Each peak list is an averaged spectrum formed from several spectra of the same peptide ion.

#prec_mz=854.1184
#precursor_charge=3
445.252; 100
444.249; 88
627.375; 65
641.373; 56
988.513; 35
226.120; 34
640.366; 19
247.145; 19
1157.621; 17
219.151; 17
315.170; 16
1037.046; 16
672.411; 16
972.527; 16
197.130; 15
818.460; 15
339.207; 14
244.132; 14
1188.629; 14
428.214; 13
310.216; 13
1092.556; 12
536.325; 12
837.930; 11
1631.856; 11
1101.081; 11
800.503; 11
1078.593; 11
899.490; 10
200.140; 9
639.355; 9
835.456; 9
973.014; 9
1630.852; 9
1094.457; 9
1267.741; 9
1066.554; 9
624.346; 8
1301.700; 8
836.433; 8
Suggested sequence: VFLQEFGTTVHLSLPGSVSEKER
Probability correct: 90%
Alternative assignments: none
Modified residues: none | Formula: C115H182N30O36 | Explained intensity: 42% | Protein's organism: Escherichia coli | Order taken from the database: V1-F2, F6-H11, S13-L14, G16-R23
Fragment ions: 219.151 = a2; 226.120 = internal GSV-H2O; 244.132 = internal GSV; 247.145 = b2; 428.214 = internal PGSVS; 444.249 = internal VSEK; 835.456 = b15^2+; 972.527 = y18^2+; 973.014 = y18^2+ isotope; 988.513 = y9; 1037.046 = y19^2+; 1092.556 = y20-NH3^2+; 1101.081 = y20^2+; 1157.621 = y21^2+; 1188.629 = y11; 1301.700 = y12

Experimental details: Organism: Escherichia coli. Fragment ions were generated by HCD.